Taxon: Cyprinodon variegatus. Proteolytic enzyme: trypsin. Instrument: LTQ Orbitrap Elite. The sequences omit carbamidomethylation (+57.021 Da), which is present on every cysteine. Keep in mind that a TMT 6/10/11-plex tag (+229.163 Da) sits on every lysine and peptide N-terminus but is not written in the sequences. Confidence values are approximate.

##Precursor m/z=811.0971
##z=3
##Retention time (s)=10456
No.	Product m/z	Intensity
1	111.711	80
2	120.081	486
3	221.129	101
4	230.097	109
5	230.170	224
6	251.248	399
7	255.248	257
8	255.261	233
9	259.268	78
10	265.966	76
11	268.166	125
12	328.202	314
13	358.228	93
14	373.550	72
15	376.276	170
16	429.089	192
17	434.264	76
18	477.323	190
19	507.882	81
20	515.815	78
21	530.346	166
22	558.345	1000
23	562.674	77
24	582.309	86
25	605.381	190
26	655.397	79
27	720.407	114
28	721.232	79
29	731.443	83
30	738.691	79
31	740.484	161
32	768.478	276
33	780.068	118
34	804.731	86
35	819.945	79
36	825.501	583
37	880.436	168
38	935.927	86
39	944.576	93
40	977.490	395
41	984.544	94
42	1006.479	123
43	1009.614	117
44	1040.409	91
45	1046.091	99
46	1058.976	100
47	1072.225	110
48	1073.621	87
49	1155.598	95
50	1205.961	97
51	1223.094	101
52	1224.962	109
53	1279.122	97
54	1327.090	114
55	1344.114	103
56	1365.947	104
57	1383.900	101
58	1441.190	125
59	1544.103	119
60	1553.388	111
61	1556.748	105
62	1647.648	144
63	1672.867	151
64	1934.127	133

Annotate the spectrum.
376.276 [y1 +K]; 477.323 [y2 +T]; 605.381 [y3 +Q]; 720.407 [y4 +D]; 880.436 [y5 +C]; 977.490 [y6 +P]; 358.228 [b2 +GA]; 558.345 [b4 +SL]; 655.397 [b5 +P]; 768.478 [b6 +L]; 825.501 [b7 +G]; 1073.621 [b9 +FT]; 530.346 [a4]; 740.484 [a6]; 268.166 [PLG internal]; 120.081 [immonium F]; 230.170 [cleaved tag]

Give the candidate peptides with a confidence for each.
GASLPLGFTFSFPCDQTK (99%)

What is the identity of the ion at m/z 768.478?
mz=768.478; ion=b6; description=the first 6 residues (GASLPL), charge 1+

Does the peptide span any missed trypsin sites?
Count: 0.

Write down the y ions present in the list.
y1, y2, y3, y4, y5 and y6.